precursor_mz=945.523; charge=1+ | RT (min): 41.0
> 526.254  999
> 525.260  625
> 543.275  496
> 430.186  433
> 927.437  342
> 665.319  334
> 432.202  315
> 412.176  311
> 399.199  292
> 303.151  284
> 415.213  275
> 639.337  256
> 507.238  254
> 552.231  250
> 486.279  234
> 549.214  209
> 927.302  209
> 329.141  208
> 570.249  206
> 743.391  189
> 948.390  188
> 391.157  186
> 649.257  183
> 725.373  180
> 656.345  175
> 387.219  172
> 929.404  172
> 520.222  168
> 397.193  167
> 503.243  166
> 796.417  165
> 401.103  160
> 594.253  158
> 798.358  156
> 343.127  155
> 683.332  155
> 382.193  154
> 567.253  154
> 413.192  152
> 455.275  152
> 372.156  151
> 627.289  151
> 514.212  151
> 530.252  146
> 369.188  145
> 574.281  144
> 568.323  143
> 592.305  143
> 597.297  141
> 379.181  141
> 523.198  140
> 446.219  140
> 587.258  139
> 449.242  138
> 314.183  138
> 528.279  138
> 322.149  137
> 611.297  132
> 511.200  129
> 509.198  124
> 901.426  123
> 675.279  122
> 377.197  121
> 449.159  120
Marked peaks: 329.141: b3, 430.186: b4, 543.275: b5, 656.345: b6, 743.391: b7, 412.176: b4-H2O, 525.260: b5-H2O, 526.254: b5-NH3, 639.337: b6-NH3, 725.373: b7-H2O, 796.417: b8-H2O
Possible peptides:
#1 AEQTIISAL	99%
Modifications: none
Intensity explained: 30%
Bonds covered: 5 of 8
Protein: Conserved oligomeric Golgi complex subunit 5 (COG5, Q9UP83)
Taxon: Homo sapiens
Precursor neutral mass: 944.516 Da

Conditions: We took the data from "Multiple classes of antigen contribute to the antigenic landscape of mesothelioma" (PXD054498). Derived from Homo sapiens. Experimental condition: material: pleural effusion cells; clinical group: epithelioid malignant pleural mesothelioma; extract: HLA class I peptides (W6/32 immunoprecipitation). Digestion: none; peptides measured without protease treatment. Instrument for these spectra: Bruker Daltonics timsTOF series.